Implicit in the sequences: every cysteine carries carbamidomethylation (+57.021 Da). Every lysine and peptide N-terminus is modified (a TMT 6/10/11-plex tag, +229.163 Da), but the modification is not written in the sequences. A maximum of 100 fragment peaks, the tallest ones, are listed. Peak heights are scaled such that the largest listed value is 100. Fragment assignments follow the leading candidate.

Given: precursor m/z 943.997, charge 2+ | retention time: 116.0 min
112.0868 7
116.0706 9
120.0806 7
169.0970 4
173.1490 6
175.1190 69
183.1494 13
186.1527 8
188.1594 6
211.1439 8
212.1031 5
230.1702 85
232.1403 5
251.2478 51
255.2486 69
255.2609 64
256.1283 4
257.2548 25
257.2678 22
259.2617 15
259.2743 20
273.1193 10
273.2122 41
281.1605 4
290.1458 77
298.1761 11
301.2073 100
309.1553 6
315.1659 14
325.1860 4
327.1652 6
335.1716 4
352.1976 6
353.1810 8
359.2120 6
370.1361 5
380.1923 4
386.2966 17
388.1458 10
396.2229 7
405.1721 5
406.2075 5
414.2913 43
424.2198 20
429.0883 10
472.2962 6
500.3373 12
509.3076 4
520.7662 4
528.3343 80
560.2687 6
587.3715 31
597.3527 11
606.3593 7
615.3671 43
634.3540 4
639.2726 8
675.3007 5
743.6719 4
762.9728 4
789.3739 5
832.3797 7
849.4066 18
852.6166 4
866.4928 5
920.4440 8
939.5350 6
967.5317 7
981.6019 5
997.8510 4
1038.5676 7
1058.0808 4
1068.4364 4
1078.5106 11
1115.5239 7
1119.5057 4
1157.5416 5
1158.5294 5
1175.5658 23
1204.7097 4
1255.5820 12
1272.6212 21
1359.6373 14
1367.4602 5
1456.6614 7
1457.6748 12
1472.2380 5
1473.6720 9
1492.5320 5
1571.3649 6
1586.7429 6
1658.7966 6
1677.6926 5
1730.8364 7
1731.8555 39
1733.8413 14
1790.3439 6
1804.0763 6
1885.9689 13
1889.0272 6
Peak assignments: 301.2073 -> b1, 230.1702 -> intact tag, 528.3343 -> b3, 290.1458 -> y2, 175.1190 -> y1, 615.3671 -> b4, 414.2913 -> b2, 273.2122 -> a1, 587.3715 -> a4, 1175.5658 -> y11, 1272.6212 -> y12, 424.2198 -> internal-PPGTA, 849.4066 -> y7, 386.2966 -> a2, 315.1659 -> internal-LNS, 183.1494 -> internal-PI-28, 1255.5820 -> y12-17, 500.3373 -> a3, 597.3527 -> b4-18, 1078.5106 -> y10, 298.1761 -> internal-PIS, 388.1458 -> y3-17, 273.1193 -> y2-17, 211.1439 -> internal-PI, 639.2726 -> y5, 920.4440 -> y8, 353.1810 -> internal-PPGT, 1038.5676 -> b9, 832.3797 -> y7-17, 112.0868 -> immonium R-17, 1456.6614 -> y14-17, 967.5317 -> b8, 120.0806 -> immonium F, 560.2687 -> internal-PISFN(deam), 327.1652 -> internal-PGTA, 405.1721 -> y3, 866.4928 -> b7, 675.3007 -> internal-PISFN(deam)D, 1158.5294 -> y11-17, 256.1283 -> internal-PGT, 169.0970 -> internal-AP
Top hit: ALNSPPGTAPISFN(deam)DR
Match confidence: confident
Lower-ranked matches: nothing close
Modified residues: deamidation on N14; Intensity explained: 59%; Bonds covered: 13 of 15; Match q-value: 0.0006; Organism: Cyprinodon variegatus; Residues whose order the peaks leave open: P10-I11, S12-F13

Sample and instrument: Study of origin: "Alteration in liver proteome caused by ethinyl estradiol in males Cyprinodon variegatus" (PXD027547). Material from Cyprinodon variegatus was analysed. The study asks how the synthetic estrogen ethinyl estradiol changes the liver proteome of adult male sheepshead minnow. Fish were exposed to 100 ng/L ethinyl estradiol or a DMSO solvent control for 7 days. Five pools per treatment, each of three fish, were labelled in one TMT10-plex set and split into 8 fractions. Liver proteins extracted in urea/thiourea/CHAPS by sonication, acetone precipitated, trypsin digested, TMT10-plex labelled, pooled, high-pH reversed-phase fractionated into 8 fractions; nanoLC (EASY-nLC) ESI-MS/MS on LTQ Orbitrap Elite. Conditions of this sample: run type: fraction series; material: liver; sex: male; TMT mix: 5 ethinyl estradiol 100 ng/L pools and 5 solvent control (DMSO) pools; time: 7 days exposure. Digested with trypsin. Instrument = LTQ Orbitrap Elite.